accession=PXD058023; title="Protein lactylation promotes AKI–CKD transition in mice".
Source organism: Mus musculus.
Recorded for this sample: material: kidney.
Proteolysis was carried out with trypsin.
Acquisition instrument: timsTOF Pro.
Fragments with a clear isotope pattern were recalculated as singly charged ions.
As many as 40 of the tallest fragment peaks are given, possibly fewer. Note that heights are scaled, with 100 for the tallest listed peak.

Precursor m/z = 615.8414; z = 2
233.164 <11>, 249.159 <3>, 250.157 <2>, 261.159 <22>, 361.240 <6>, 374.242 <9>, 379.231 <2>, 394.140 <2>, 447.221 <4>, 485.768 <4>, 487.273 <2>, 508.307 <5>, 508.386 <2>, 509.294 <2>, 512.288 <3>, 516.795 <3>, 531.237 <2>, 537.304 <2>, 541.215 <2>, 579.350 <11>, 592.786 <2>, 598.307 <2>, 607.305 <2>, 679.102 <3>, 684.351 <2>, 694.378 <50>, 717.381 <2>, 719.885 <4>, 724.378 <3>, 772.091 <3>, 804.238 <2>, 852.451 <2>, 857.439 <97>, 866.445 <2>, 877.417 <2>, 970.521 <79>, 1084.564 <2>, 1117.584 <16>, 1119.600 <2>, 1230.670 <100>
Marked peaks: 361.240 [y2+]; 508.307 [y3+]; 579.350 [y4+]; 694.378 [y5+]; 857.439 [y6+]; 970.521 [y7+]; 485.768 [y7++]; 1117.584 [y8+]; 261.159 [b2+]; 374.242 [b3+]; 537.304 [b4+]; 1084.564 [b8+]; 233.164 [a2+]; 1230.670 [precursor+]
Suggested sequence: IFIYDAFK(+86.04)K (0.90)
Chemical formula: C62H91N11O15 | Error: -1.1 ppm | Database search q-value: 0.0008 | Specificity: one end was not made by the enzyme